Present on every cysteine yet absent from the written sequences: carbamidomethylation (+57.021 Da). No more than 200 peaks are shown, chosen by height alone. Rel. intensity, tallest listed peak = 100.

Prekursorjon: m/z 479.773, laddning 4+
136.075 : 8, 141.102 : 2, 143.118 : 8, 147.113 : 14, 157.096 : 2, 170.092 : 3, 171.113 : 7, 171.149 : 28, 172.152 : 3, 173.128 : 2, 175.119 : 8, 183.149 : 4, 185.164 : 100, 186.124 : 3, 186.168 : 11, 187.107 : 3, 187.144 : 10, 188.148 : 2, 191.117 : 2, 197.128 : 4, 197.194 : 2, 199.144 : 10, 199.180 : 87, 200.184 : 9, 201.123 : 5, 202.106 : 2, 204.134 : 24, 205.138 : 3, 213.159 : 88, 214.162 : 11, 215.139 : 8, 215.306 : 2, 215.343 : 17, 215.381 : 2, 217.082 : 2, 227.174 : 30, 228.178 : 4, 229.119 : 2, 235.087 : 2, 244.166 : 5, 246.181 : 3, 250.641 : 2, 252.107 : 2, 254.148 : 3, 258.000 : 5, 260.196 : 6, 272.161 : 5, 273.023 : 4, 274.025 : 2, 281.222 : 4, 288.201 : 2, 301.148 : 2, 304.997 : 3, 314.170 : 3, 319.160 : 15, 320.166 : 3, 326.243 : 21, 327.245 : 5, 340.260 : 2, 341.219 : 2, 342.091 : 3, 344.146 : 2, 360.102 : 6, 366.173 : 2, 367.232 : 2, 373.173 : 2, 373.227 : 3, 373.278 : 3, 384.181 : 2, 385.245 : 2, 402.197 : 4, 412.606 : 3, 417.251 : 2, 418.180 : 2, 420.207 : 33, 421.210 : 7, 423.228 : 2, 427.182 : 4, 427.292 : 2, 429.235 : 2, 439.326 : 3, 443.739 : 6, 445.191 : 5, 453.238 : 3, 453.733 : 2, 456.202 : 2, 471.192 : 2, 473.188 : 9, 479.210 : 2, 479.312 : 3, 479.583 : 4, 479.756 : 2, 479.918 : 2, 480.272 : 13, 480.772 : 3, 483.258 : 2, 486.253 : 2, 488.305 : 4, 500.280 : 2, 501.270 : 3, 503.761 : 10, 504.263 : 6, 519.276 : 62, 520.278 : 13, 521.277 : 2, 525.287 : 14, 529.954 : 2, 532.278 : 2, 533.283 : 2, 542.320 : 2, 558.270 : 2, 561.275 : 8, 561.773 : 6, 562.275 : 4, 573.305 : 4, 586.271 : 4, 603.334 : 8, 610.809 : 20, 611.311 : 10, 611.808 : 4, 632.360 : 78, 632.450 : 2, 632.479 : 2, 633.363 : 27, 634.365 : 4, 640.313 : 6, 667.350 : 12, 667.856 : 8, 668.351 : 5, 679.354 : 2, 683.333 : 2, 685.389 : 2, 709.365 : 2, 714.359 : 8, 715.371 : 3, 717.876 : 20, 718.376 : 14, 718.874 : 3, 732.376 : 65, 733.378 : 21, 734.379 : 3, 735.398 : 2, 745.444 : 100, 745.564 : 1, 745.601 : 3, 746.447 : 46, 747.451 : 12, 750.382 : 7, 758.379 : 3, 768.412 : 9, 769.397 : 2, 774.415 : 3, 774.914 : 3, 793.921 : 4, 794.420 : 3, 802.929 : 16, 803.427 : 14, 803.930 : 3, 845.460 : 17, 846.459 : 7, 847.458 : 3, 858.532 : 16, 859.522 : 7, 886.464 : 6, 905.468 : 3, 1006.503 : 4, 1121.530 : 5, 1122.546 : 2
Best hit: VVIGLTLVDTHKDHNVR (almost certain)
Modifications: none | Calculated monoisotopic mass: 1915.0639 Da | Bonds covered: 13 of 16 | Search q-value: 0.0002 | Measured neutral mass: 1915.063 Da | Order not fixed by the main ion series: H14-V16
Peak annotations: a2 171.15; a2 iso1 172.15; y1 175.12; b2 199.14; y7++ 453.24; y8++ 503.76; y8++ iso1 504.26; y4 525.29; y9++ 561.28; y9++ iso1 561.77; y9++ iso2 562.28; y10++ 610.81; y10++ iso1 611.31; y10++ iso2 611.81; y5 640.31; y11++ 667.35; y11++ iso1 667.86; y12-NH3++ 709.37; y12++ 717.88; y12++ iso1 718.38; y12++ iso2 718.87; y6 768.41; y13++ 774.42; y13++ iso1 774.91; y14-H2O++ 793.92; y14-H2O++ iso1 794.42; y14++ 802.93; y14++ iso1 803.43; y14++ iso2 803.93; y7 905.47; y9 1121.53

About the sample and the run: Digestion was done with trypsin. Which instrument and fragmentation? Q Exactive HF-X and HCD.